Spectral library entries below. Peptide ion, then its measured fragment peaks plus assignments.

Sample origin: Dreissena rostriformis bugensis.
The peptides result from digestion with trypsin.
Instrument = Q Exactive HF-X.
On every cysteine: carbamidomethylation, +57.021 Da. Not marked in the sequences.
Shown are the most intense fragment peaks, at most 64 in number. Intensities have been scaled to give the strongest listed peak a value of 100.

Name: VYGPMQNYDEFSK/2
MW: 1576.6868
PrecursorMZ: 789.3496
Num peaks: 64
101.07 17 imm. Q
104.05 11 imm. M
105.07 9
110.07 14
120.08 23 imm. F
127.09 26 internal GP-CO
129.10 49 y1-H2O
130.09 13 y1-NH3
133.04 10
136.08 100 imm. Y
143.12 11
147.11 26 y1
153.10 10
155.08 28 internal GP
159.09 11
173.13 62
175.12 16
201.11 13 internal PM-CO
201.12 29
210.03 14
220.08 9
229.10 12 internal PM
233.13 11
234.14 25 y2
235.14 73 a2
248.07 10
263.14 23 b2
267.12 10
272.17 12
301.56 10
320.16 14 b3
329.19 24
357.16 13 internal PMQ
381.21 27 y3
410.14 15
410.20 11
428.26 12
510.25 22 y4
542.31 17
625.28 24 y5
629.77 29 y10²⁺
634.27 11 internal PMQNY
655.39 23
759.37 18
768.47 16
769.48 18
902.38 49
979.46 21
1012.44 11 y8-H2O
1013.41 28 y8-NH3
1030.46 33
1071.57 12
1087.50 10
1092.55 10
1127.59 10
1128.59 27
1129.60 39
1161.50 23
1162.49 14
1258.55 11 y10
1259.52 14
1315.56 35 y11
1375.67 10
1376.66 30
How sure: 0.99

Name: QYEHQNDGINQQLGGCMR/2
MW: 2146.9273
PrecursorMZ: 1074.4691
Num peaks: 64
110.07 19 imm. H
126.05 10
138.05 18
168.07 10
175.12 22 y1
186.08 9
204.09 27
266.12 11 internal HQ
267.11 10 internal EH
274.12 12 b2-H2O
306.16 5 y2
403.16 6 b3-H2O
409.15 5
421.17 10 b3
466.19 6 y3
495.20 7
513.21 18
523.21 9 y4
540.22 8 b4-H2O
541.20 20 b4-NH3
558.23 22 b4
575.26 9
580.23 43 y5
668.28 5 b5-H2O
669.26 19 b5-NH3
686.29 10 b5
693.32 29 y6
774.40 6
775.40 6
783.30 10 b6-NH3
804.36 5 y7-NH3
821.37 17 y7
855.87 9 y15-NH3²⁺
864.39 25 y15²⁺
868.38 7
897.34 13 b7-H2O
898.34 24 b7-NH3
900.33 7
911.40 6
915.37 7 b7
949.43 14 y8
955.35 6 b8-NH3
962.57 5
1011.43 6
1040.45 6
1048.94 10
1056.47 8
1056.96 26
1057.44 47
1063.47 33 y9
1065.46 56 precursor-H2O²⁺
1065.96 100 precursor-NH3²⁺
1176.58 8 y10
1216.54 6 y11-NH3
1233.58 57 y11
1235.57 12
1310.51 5
1348.60 14 y12
1439.59 7
1462.65 36 y13
1573.68 8 y14-NH3
1590.70 17 y14
1657.54 5
1727.79 5 y15
How sure: 0.99